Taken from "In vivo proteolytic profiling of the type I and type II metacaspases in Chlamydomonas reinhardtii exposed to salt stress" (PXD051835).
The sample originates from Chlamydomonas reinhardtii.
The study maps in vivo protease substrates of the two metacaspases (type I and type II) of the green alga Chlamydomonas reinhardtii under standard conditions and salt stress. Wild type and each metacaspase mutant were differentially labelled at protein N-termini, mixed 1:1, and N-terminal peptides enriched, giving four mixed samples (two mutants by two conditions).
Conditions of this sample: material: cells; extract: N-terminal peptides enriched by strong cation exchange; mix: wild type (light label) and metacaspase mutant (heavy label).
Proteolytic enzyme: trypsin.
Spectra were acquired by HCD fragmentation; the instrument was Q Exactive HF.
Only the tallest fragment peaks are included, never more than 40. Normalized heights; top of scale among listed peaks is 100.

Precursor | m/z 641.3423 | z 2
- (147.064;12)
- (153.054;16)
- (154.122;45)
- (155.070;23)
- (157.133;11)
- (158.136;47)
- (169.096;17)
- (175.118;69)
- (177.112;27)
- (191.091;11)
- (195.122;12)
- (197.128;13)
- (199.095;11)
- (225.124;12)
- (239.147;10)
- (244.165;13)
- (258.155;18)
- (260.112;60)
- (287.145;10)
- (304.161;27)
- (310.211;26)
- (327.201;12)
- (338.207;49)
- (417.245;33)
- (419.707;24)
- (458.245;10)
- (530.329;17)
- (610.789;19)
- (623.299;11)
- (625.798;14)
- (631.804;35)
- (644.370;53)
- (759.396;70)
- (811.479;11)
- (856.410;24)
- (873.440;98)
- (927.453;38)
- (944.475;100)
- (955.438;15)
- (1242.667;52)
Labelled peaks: y(1) = 175.12 | y(2) = 304.16 | y(3) = 417.25 | y(4) = 530.33 | y(5) = 644.37 | y(6) = 759.40 | y(7) = 873.44 | y(8) = 944.48 | b(2) = 225.12 | b(3) = 338.21 | y(7)-NH3 = 856.41 | y(8)-NH3 = 927.45 | a(2) = 197.13 | a(3) = 310.21
Top candidate: [Gln->pyro-Glu]-QLIANDNLLER, probability 99%
Mods: cyclisation to pyroglutamate on the N-terminus
Molecular formula: C55H92N16O19
Intensity explained: 54%
Cleavages seen: 9 of 10
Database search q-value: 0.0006
Protein's organism: Chlamydomonas reinhardtii
Residues whose order the peaks leave open: Q1-L2